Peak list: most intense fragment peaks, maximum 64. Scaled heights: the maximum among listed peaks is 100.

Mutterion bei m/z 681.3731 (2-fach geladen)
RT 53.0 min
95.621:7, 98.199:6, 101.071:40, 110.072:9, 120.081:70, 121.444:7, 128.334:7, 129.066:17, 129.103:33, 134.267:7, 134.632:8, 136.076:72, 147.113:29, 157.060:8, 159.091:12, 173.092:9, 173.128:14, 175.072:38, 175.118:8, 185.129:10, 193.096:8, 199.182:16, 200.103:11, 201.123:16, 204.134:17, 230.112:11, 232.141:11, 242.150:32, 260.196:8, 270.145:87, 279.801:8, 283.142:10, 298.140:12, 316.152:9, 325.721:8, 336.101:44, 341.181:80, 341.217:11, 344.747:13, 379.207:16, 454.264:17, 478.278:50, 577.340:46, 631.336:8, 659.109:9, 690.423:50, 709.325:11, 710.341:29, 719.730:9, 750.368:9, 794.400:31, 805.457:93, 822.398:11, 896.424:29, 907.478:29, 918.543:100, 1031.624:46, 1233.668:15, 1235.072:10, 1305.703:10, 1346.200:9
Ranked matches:
#1 GAN[Deamidated]SLLDLVVFGR (99%)
PTMs: deamidation on N3 | Elemental formula: C61H100N16O19 | Precursor mass error: -2.5 ppm | Matched intensity: 40% | Cleavages seen: 10 of 12 | Taxon: Homo sapiens
Assigned peaks:
95.621:7 (?), 98.199:6 (?), 101.071:40 (a_2), 110.072:9 (?), 120.081:70 (immonium F), 121.444:7 (?), 128.334:7 (?), 129.066:17 (b_2), 129.103:33 (?), 134.267:7 (?), 134.632:8 (?), 136.076:72 (?), 147.113:29 (?), 157.060:8 (?), 159.091:12 (?), 173.092:9 (?), 173.128:14 (?), 175.072:38 (?), 175.118:8 (y_1), 185.129:10 (?), 193.096:8 (?), 199.182:16 (?), 200.103:11 (?), 201.123:16 (?), 204.134:17 (?), 230.112:11 (?), 232.141:11 (y_2), 242.150:32 (?), 260.196:8 (?), 270.145:87 (?), 279.801:8 (?), 283.142:10 (?), 298.140:12 (internal N[Deamidated]SL-H2O), 316.152:9 (internal N[Deamidated]SL), 325.721:8 (?), 336.101:44 (?), 341.181:80 (?), 341.217:11 (?), 344.747:13 (?), 379.207:16 (y_3), 454.264:17 (?), 478.278:50 (y_4), 577.340:46 (y_5), 631.336:8 (?), 659.109:9 (?), 690.423:50 (y_6), 709.325:11 (?), 710.341:29 (?), 719.730:9 (?), 750.368:9 (?), 794.400:31 (?), 805.457:93 (y_7), 822.398:11 (?), 896.424:29 (?), 907.478:29 (?), 918.543:100 (y_8), 1031.624:46 (y_9), 1233.668:15 (y_11), 1235.072:10 (?), 1305.703:10 (?), 1346.200:9 (?)

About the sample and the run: Organism(s): Homo sapiens. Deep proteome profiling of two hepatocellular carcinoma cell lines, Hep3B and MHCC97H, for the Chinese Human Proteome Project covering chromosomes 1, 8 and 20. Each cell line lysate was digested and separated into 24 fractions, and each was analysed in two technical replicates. Fragmented by HCD.